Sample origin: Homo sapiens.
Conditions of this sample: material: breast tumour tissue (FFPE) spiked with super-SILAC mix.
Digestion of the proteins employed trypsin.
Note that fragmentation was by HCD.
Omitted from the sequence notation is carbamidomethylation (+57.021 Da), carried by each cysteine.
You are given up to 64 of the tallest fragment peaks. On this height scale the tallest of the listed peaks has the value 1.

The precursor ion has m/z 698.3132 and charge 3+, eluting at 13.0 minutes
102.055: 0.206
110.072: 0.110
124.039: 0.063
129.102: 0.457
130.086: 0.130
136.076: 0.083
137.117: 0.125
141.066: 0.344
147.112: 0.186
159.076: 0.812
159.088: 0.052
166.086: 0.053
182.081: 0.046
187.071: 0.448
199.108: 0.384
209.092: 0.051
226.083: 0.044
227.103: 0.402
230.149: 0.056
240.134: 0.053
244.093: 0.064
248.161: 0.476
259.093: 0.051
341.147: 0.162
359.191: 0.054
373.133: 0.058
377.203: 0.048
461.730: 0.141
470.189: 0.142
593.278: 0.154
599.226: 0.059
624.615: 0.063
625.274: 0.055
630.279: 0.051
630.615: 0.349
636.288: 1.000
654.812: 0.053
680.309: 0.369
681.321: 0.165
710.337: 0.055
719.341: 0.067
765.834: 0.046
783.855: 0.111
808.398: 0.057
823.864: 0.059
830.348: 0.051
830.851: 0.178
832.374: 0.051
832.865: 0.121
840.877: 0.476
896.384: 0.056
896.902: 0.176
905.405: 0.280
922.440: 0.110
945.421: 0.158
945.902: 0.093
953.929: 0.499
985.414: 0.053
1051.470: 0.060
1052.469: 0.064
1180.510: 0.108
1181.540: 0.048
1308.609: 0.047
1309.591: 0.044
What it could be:
- GEPENEEKEENKSSEETK	99%
Molecular formula: C83H133N23O40
Theoretical neutral mass: 2091.9080 Da
Error: +4.7 ppm
Backbone bonds with an ion: 15 of 17
Organism: Homo sapiens
Measured neutral mass: 2091.918 Da
Order taken from the database: G1-E2, S14-E15
Fragment matches: 102.055 (immonium E); 129.102 (y1-H2O+); 130.086 (y1-NH3+); 147.112 (y1+); 159.076 (a2+); 187.071 (b2+); 199.108 (EP-CO internal); 209.092 (EP-H2O internal); 226.083 (EN-H2O internal); 227.103 (EP internal); 230.149 (y2-H2O+); 244.093 (EN internal); 248.161 (y2+); 259.093 (EE internal); 341.147 (PEN internal); 359.191 (y3-H2O+); 373.133 (ENE internal); 377.203 (y3+); 461.730 (y8++); 470.189 (EPEN internal); 593.278 (y5+); 599.226 (PENEE internal); 636.288 (y16+++); 654.812 (y11++); 680.309 (y6+); 710.337 (y12-H2O++); 719.341 (y12++); 783.855 (y13++); 808.398 (y7+); 832.374 (y14-NH3++); 840.877 (y14++); 896.384 (y15-H2O++); 896.902 (y15-NH3++); 905.405 (y15++); 922.440 (y8+); 945.421 (y16-NH3++); 953.929 (y16++); 1051.470 (y9+); 1052.469 (y9+ 13C); 1180.510 (y10+); 1308.609 (y11+)